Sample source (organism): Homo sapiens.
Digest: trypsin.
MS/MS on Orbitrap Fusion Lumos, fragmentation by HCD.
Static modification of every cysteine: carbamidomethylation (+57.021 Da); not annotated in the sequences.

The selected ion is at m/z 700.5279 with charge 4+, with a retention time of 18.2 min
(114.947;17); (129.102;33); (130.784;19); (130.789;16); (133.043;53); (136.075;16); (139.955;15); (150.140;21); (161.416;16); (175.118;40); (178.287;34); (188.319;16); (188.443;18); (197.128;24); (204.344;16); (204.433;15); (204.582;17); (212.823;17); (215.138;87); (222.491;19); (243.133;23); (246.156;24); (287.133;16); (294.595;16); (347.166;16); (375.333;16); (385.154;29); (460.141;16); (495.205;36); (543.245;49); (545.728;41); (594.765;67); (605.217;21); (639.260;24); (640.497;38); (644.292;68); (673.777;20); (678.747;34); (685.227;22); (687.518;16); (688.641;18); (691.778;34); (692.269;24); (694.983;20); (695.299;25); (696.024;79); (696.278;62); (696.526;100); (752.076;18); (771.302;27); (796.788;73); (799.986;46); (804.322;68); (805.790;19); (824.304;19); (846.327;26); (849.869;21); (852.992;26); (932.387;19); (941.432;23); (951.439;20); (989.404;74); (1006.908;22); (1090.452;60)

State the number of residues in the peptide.
23 residues.

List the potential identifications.
ELCSCHPHGQCEDVTGQCTCHAR
Conf.: 99%
Other contenders: nothing close

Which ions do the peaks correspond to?
- 696.526: precursor-H2O 4+ 2nd isotope
- 215.138: a2
- 696.024: precursor-H2O 4+
- 989.404: y8
- 796.788: b13-H2O 2+
- 804.322: y6
- 644.292: y5
- 696.278: precursor-H2O 4+ isotope
- 1090.452: y9
- 133.043: imm. C(cam)
- 543.245: y4
- 545.728: y9 2+
- 175.118: y1
- 495.205: y8 2+
- 385.154: b3-H2O
- 846.327: b14-H2O 2+
- 852.992: y21 3+
- 639.260: y16 3+
- 246.156: y2
- 243.133: b2
- 1006.908: y17 2+
- 805.790: b13 2+
- 932.387: y7
- 287.133: internal TGQ

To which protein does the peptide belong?
Scavenger receptor class F member 2 (SCARF2, Q96GP6), residues 124 to 146.

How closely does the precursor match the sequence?
Referenced to the computed m/z of 700.5282, the error is -0.4 ppm.

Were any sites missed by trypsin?
It has none.